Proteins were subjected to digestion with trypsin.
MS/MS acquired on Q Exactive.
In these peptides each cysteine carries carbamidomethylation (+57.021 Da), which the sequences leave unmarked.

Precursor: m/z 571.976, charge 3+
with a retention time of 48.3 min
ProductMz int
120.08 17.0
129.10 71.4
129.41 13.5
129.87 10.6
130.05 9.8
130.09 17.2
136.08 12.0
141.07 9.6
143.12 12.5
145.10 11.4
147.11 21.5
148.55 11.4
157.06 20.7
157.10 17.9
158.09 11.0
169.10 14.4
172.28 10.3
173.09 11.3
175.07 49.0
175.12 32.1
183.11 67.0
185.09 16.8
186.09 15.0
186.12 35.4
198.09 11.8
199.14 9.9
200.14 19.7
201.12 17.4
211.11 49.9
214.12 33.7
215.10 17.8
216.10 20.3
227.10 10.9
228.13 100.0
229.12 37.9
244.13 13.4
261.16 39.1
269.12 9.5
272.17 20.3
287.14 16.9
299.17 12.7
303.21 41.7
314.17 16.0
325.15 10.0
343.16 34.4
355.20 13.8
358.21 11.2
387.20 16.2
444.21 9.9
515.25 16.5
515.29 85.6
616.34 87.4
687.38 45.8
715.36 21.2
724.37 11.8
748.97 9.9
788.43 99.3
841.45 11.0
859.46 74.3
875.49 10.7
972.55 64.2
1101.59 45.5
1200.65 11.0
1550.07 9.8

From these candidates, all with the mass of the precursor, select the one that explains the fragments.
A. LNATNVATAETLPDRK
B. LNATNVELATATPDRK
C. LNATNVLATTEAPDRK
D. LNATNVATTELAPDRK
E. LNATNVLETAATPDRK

Candidate B.

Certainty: secure, 99%
Ion assignments: 129.10 (y_1-H2O); 130.09 (y_1-NH3); 145.10 (int. AT-CO); 147.11 (y_1); 158.09 (int. NA-CO); 173.09 (int. AT); 186.09 (int. NA); 186.12 (int. NV-CO); 198.09 (int. TN-H2O); 200.14 (a_2); 201.12 (int. VE-CO); 211.11 (b_2-NH3); 214.12 (int. NV); 216.10 (int. TN); 228.13 (b_2); 229.12 (int. VE); 244.13 (int. ATA); 269.12 (int. NAT-H2O); 287.14 (int. NAT); 299.17 (b_3); 303.21 (y_2); 314.17 (int. ELA); 325.15 (int. NVE-H2O); 343.16 (int. NVE); 444.21 (int. TNVE); 515.29 (y_4); 616.34 (y_5); 687.38 (y_6); 724.37 (b_7-H2O); 788.43 (y_7); 841.45 (y_8-H2O); 859.46 (y_8); 972.55 (y_9); 1101.59 (y_10); 1200.65 (y_11)